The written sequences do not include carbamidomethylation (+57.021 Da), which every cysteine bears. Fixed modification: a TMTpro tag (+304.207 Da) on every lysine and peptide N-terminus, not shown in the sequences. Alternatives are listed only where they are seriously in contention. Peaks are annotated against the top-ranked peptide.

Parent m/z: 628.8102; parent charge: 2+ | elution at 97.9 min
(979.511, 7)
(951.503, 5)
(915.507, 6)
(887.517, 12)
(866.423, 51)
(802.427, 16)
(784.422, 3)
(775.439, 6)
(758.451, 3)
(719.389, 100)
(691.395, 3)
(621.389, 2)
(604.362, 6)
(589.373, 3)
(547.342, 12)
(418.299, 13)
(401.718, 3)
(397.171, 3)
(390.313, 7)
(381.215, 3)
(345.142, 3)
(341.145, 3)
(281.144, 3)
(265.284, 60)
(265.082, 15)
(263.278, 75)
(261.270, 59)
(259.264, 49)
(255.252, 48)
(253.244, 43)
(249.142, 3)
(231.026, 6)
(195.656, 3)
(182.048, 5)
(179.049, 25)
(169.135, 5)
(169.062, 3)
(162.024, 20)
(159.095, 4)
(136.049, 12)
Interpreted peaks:
y1	179.049
b1	418.299
b2	547.342
b3	604.362
a4	691.395
b4	719.389
b5-64	802.427
b5	866.423
b6-64	915.507
b6	979.511
Assignment: IEGDM[+15.9949]IVC
Confidence: almost certain
Modifications: oxidation on M5
Elemental formula: C46[13C]7H90N10[15N]2O18S2
Calculated monoisotopic mass: 1255.6113 Da
Neutral mass: 1255.606 Da
Termini: one end was not made by the enzyme

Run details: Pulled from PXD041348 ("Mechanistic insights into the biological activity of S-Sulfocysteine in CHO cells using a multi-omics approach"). This sample is of Cricetulus griseus origin. Sample conditions: run type: fraction series; strain: CHO-K1 GS; material: cells; extract: tryptic peptides, high pH reversed-phase fraction; fraction: fraction 1. Proteins were proteolysed with trypsin. Spectra from timsTOF Pro.